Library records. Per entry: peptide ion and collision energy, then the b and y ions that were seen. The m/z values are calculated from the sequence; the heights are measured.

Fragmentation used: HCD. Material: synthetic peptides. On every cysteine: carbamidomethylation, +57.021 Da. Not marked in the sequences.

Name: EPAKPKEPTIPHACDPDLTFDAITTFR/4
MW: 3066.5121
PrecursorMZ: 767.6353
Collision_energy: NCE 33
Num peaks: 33
175.119 148 y1
227.103 25 b2
262.645 10 y4^2
298.140 25 b3
319.187 21 y5^2
322.187 88 y2
423.235 245 y3
426.235 48 b4
485.753 18 y8^2
524.283 999 y4
557.943 10 b15^3
628.637 56 b17^3
637.367 567 y5
663.364 9 b12^2
698.883 9 b13^2
700.014 31 b19^3
708.404 564 y6
778.898 13 b14^2
780.425 27 b7
787.379 11 b21^3
823.431 736 y7
836.412 117 b15^2
884.938 9 b16^2
942.451 235 b17^2
970.499 335 y8
998.993 116 b18^2
1049.517 55 b19^2
1071.547 118 y9
1091.609 57 b10
1180.565 15 b21^2
1216.084 21 b22^2
1396.711 9 y12
1671.816 8 b15

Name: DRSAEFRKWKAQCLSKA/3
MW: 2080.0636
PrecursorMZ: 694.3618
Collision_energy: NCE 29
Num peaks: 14
218.150 440 y2
305.182 244 y3
418.266 82 y4
431.712 113 b7^2
495.759 73 b8^2
559.247 412 b5
578.297 130 y5
652.847 166 b10^2
688.365 999 b11^2
752.394 187 b12^2
761.919 443 y12^2
832.410 85 b13^2
888.952 453 b14^2
932.468 469 b15^2

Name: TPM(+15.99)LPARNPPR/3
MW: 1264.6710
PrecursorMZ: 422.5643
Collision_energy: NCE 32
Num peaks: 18
175.119 121 y1
185.116 15 y3^2
199.108 72 b2
272.172 35 y2
320.188 14 y5^2
346.143 14 b3
355.706 27 y6^2
369.224 126 y3
392.213 6 b7^2
404.233 945 y7^2
449.234 11 b8^2
459.227 11 b4
460.775 999 y8^2
483.267 68 y4
534.293 729 y9^2
582.819 290 y10^2
710.406 5 y6
807.458 18 y7